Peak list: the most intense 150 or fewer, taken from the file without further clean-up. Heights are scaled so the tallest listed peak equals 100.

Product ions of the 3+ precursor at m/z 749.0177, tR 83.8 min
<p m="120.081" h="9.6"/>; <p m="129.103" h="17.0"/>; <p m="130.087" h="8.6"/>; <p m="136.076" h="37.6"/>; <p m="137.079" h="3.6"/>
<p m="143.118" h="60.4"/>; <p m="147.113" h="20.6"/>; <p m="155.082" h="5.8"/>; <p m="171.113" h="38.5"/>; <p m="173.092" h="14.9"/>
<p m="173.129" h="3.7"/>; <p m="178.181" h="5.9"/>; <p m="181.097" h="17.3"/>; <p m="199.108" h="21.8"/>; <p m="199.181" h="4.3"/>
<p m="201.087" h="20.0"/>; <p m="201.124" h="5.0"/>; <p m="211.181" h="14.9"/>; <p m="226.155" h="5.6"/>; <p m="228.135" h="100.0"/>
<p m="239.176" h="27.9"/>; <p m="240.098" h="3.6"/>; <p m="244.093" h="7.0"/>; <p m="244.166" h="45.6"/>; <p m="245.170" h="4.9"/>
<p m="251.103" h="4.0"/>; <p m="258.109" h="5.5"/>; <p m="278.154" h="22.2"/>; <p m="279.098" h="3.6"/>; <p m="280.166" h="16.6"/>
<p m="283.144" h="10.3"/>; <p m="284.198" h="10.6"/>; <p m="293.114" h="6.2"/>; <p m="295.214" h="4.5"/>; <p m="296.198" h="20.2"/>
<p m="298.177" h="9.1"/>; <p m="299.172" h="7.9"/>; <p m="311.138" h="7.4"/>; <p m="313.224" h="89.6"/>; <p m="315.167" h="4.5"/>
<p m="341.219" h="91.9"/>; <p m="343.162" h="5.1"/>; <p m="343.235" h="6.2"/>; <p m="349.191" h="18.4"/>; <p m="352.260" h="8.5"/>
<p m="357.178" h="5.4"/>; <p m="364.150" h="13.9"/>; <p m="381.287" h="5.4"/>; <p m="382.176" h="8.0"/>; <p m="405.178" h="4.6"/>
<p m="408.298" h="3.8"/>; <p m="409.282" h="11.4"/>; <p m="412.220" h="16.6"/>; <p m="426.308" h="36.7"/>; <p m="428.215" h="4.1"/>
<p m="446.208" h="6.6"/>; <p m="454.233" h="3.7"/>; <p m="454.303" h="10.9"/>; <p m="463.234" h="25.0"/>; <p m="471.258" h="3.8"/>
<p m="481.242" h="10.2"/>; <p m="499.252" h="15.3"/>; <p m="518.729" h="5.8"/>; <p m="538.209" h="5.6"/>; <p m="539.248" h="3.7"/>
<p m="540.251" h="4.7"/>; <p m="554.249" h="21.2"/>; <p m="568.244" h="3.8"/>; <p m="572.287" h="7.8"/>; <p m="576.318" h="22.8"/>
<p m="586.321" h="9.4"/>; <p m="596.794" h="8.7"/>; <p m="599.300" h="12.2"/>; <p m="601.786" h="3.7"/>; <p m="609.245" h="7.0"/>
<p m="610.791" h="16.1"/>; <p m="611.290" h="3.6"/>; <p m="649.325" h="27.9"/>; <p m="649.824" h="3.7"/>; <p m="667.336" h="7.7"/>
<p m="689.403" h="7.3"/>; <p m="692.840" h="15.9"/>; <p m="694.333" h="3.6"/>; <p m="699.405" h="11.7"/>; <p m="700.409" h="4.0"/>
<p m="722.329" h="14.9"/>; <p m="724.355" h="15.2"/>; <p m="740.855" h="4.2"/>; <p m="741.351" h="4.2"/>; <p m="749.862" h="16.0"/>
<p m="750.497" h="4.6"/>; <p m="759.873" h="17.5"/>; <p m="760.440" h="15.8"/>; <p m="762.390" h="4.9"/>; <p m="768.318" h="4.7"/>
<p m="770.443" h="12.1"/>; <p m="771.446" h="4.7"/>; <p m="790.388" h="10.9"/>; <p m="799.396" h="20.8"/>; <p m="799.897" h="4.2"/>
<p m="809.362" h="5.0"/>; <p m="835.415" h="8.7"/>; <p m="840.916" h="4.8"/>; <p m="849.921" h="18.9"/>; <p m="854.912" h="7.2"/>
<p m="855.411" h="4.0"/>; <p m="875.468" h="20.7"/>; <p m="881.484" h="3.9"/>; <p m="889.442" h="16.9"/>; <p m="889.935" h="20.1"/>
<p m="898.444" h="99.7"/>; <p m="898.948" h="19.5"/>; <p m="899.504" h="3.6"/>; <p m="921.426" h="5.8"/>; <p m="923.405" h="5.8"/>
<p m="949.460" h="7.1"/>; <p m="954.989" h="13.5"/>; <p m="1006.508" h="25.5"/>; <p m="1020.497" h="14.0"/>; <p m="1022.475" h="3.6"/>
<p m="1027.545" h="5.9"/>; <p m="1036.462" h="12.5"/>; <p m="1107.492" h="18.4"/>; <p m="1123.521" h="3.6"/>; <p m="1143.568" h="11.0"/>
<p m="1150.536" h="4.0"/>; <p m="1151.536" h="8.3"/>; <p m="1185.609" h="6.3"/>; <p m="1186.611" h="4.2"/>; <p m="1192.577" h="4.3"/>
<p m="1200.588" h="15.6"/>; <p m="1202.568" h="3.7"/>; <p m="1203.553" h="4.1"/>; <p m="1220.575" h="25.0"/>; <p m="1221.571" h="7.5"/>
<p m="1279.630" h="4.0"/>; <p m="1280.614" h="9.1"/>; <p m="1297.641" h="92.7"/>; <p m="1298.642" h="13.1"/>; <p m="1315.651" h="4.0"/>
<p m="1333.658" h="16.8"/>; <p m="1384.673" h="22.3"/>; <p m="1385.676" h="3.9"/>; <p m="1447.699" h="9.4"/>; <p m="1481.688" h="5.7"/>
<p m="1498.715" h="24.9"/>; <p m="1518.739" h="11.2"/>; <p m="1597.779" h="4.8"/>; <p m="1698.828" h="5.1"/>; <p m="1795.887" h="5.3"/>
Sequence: AEYFAADYESAEQALNEVPK (0.99)
Bonds covered: 11 of 19
Peptide ends: one end was not made by the enzyme
Residues the ladder does not order: A1-E2, F4-D7, Y8-E9, S10-A11, E12-Q13, N16-E17
Fragment matches: 120.081 = immonium F, 129.103 = y_1-H2O+, 130.087 = y_1-NH3+, 136.076 = immonium Y, 137.079 = immonium Y M+1, 147.113 = y_1+, 173.092 = a_2+, 201.087 = b_2+, 226.155 = y_2-H2O+, 244.166 = y_2+, 245.170 = y_2+ M+1, 343.235 = y_3+, 364.150 = b_3+, 586.321 = y_5+, 649.325 = y_12-NH3++, 649.824 = y_12-NH3++ M+1, 699.405 = y_6+, 700.409 = y_6+ M+1, 768.318 = b_7+, 770.443 = y_7+, 771.446 = y_7+ M+1, 1027.545 = y_9+, 1185.609 = y_11+, 1186.611 = y_11+ M+1, 1297.641 = y_12-NH3+, 1298.642 = y_12-NH3+ M+1

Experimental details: The enzyme used for digestion was trypsin. The peptide ions were fragmented by HCD; the mass spectrometer was Orbitrap Fusion Lumos.